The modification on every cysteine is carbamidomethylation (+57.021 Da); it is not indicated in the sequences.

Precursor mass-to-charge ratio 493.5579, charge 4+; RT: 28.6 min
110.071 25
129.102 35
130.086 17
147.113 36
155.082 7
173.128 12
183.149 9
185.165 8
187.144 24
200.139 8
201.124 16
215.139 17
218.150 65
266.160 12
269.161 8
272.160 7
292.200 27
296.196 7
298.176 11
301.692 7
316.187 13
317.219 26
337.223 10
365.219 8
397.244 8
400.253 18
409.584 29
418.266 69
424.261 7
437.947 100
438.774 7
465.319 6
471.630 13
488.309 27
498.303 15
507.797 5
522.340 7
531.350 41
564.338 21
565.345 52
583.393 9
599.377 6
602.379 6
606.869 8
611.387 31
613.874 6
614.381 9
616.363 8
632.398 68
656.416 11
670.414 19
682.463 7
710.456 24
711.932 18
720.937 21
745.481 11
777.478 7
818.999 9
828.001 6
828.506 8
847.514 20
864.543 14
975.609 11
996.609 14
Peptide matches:
1. VLREIVHKPGPITLTVAK | 99%
Modifications: none | Chemical formula: C91H159N25O23 | Calculated mass: 1970.2041 Da | Error: -0.8 ppm | Protein match: Segment polarity protein dishevelled homolog DVL-3 (DVL3, Q92997) | Protein's organism: Homo sapiens | Measured neutral mass: 1970.202 Da | Residues whose order the peaks leave open: V1-E4, P9-G10
Peaks accounted for:
110.071 25 H immonium
129.102 35 y(1)-H2O
130.086 17 y(1)-NH3
147.113 36 y(1)
155.082 7 PG internal
173.128 12 unknown
183.149 9 unknown
185.165 8 a(2)
187.144 24 IT-CO internal
200.139 8 y(2)-H2O
201.124 16 y(2)-NH3
215.139 17 IT internal
218.150 65 y(2)
266.160 12 HK internal
269.161 8 unknown
272.160 7 TVA internal
292.200 27 unknown
296.196 7 unknown
298.176 11 TLT-H2O internal
301.692 7 unknown
316.187 13 TLT internal
317.219 26 y(3)
337.223 10 unknown
365.219 8 PGPI internal
397.244 8 unknown
400.253 18 y(4)-H2O
409.584 29 b(11) 3+
418.266 69 y(4)
424.261 7 b(7) 2+
437.947 100 unknown
438.774 7 unknown
465.319 6 unknown
471.630 13 unknown
488.309 27 b(8) 2+
498.303 15 b(4)
507.797 5 unknown
522.340 7 unknown
531.350 41 y(5)
564.338 21 unknown
565.345 52 b(10) 2+
583.393 9 a(5)
599.377 6 unknown
602.379 6 unknown
606.869 8 unknown
611.387 31 b(5)
613.874 6 b(11) 2+
614.381 9 y(6)-H2O
616.363 8 unknown
632.398 68 y(6)
656.416 11 unknown
670.414 19 b(12) 2+
682.463 7 a(6)
710.456 24 b(6)
711.932 18 b(13)-H2O 2+
720.937 21 b(13) 2+
745.481 11 y(7)
777.478 7 b(14) 2+
818.999 9 b(15)-H2O 2+
828.001 6 b(15) 2+
828.506 8 b(15) 2+ iso1
847.514 20 b(7)
864.543 14 unknown
975.609 11 b(8)
996.609 14 y(10)

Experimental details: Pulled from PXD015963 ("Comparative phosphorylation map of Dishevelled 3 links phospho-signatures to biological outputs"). The specimen is from Homo sapiens. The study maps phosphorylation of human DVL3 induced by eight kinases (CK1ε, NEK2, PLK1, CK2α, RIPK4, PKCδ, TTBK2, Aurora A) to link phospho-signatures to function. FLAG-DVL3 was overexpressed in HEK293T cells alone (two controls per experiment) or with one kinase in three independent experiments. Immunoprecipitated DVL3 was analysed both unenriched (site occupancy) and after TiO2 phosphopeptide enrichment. Conditions of this sample: strain: HEK293T; material: cells, anti-FLAG immunoprecipitate (DVL3 gel band); genotype: FLAG-DVL3 overexpression; treatment: control (empty vector pcDNA3); extract: TiO2 phosphopeptide enrichment. Proteolysis: trypsin. How were the spectra acquired? On LTQ Orbitrap Elite, using HCD.